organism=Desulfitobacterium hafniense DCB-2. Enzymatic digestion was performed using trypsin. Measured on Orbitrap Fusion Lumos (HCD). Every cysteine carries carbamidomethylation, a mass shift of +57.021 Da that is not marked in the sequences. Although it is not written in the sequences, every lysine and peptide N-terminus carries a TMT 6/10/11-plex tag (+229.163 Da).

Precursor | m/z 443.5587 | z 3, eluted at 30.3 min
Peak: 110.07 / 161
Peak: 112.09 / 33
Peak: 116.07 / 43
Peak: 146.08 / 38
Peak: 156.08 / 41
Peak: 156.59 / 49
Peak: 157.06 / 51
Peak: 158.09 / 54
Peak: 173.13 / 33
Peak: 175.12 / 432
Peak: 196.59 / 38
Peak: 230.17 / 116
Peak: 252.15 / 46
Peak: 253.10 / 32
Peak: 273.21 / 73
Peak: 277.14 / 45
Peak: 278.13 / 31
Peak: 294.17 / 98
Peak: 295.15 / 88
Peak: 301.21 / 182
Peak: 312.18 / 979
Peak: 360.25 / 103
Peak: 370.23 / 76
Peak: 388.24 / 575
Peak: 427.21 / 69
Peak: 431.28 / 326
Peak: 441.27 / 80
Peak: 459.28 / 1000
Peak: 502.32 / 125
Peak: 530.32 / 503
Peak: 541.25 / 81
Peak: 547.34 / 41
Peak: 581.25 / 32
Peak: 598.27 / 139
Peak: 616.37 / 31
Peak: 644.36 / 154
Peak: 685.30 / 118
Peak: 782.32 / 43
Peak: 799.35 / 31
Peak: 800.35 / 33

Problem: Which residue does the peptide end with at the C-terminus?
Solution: R = arginine.

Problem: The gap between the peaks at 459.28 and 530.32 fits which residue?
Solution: The observed gap, 71.04, agrees with the residue mass of alanine (A), 71.04.

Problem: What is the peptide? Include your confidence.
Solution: ASAANSGNDHR
Assignment confidence: 99%

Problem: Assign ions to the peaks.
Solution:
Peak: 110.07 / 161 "immonium H"
Peak: 112.09 / 33 "immonium R-NH3"
Peak: 116.07 / 43 "none"
Peak: 146.08 / 38 "none"
Peak: 156.08 / 41 "none"
Peak: 156.59 / 49 "y2^2"
Peak: 157.06 / 51 "none"
Peak: 158.09 / 54 "y1-NH3"
Peak: 173.13 / 33 "none"
Peak: 175.12 / 432 "y1"
Peak: 196.59 / 38 "none"
Peak: 230.17 / 116 "whole tag"
Peak: 252.15 / 46 "none"
Peak: 253.10 / 32 "int(DH)"
Peak: 273.21 / 73 "a1"
Peak: 277.14 / 45 "none"
Peak: 278.13 / 31 "none"
Peak: 294.17 / 98 "y2-H2O"
Peak: 295.15 / 88 "y2-NH3"
Peak: 301.21 / 182 "b1"
Peak: 312.18 / 979 "y2"
Peak: 360.25 / 103 "a2"
Peak: 370.23 / 76 "b2-H2O"
Peak: 388.24 / 575 "b2"
Peak: 427.21 / 69 "y3"
Peak: 431.28 / 326 "a3"
Peak: 441.27 / 80 "b3-H2O"
Peak: 459.28 / 1000 "b3"
Peak: 502.32 / 125 "a4"
Peak: 530.32 / 503 "b4"
Peak: 541.25 / 81 "y4"
Peak: 547.34 / 41 "none"
Peak: 581.25 / 32 "y5-NH3"
Peak: 598.27 / 139 "y5"
Peak: 616.37 / 31 "a5"
Peak: 644.36 / 154 "b5"
Peak: 685.30 / 118 "y6"
Peak: 782.32 / 43 "y7-NH3"
Peak: 799.35 / 31 "y7"
Peak: 800.35 / 33 "none"

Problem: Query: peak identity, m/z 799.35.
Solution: The peak at m/z 799.35 is assigned to y7, which represents the last 7 residues (NSGNDHR), charge 1+.

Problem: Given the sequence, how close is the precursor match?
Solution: Calculated m/z: 443.5550; error: +8.3 ppm.

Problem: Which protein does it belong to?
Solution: Glutamine synthetase catalytic region (Dhaf_1327, B8G265), residues 366 to 376.

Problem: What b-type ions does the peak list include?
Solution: b1, b2, b3, b4 and b5.